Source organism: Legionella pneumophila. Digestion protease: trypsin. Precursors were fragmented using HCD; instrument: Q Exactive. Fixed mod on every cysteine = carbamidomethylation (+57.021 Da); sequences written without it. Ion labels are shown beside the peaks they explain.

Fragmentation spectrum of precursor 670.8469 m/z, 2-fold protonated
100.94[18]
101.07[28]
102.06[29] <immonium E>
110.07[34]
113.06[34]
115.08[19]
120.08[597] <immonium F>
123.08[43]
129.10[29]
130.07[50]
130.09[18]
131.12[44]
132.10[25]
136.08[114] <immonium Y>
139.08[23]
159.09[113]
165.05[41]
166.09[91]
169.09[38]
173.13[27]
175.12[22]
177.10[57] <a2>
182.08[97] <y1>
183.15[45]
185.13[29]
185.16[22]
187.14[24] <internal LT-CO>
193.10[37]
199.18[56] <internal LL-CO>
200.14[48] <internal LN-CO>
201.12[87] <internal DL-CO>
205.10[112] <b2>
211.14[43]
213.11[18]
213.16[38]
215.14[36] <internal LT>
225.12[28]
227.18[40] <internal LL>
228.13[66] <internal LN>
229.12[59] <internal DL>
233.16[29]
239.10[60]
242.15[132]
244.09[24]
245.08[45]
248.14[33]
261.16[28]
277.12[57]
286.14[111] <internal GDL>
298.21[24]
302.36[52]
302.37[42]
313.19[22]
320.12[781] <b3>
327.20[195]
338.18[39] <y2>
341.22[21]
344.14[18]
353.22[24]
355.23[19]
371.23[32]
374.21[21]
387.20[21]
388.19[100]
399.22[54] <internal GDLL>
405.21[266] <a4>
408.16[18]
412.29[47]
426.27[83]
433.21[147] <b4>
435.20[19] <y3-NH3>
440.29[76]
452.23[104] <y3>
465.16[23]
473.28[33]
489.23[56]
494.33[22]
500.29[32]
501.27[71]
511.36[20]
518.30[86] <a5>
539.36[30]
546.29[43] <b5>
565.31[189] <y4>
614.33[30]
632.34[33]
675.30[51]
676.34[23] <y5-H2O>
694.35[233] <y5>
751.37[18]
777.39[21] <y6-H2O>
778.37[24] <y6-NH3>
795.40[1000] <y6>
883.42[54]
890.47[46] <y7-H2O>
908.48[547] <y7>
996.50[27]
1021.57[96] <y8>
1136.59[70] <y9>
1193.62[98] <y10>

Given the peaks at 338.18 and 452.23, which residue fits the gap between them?
Gap of 114.05 observed, consistent with residue mass 114.04 for asparagine (N).

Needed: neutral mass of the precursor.
Result 1339.679 Da; calc: (m/z − 1.00728) × 2.

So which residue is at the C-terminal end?
Tyrosine (Y)

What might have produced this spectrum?
FGDLLTELNRY
Chance of being right: 99%